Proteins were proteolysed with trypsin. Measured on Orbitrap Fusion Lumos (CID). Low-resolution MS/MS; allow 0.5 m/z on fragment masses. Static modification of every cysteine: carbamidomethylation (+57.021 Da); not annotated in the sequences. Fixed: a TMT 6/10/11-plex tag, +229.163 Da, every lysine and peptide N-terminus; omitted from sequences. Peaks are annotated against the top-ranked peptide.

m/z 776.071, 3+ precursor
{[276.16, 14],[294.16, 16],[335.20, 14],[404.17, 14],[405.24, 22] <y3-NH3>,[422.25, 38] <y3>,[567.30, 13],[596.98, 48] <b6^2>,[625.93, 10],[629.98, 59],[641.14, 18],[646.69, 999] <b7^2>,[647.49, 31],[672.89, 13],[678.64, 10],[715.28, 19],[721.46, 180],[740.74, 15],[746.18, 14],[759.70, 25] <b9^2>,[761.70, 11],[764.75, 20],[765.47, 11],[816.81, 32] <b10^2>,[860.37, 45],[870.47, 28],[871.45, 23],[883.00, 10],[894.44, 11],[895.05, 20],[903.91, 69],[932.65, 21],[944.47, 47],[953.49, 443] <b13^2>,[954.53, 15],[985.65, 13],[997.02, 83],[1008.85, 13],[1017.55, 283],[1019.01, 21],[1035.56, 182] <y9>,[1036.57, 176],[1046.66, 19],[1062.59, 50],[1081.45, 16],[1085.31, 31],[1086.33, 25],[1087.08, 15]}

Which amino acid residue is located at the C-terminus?
Phenylalanine [F].

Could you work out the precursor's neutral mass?
2325.191 Da [(m/z − 1.00728) × 3].

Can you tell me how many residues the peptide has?
The peptide is 16 residues long.

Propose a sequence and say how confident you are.
EKEEFAVPENSSVQQF
Match probability: 0.99
Other possibilities: -

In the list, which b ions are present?
b6, b7, b9, b10 and b13.

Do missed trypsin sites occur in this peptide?
1 missed: after K2.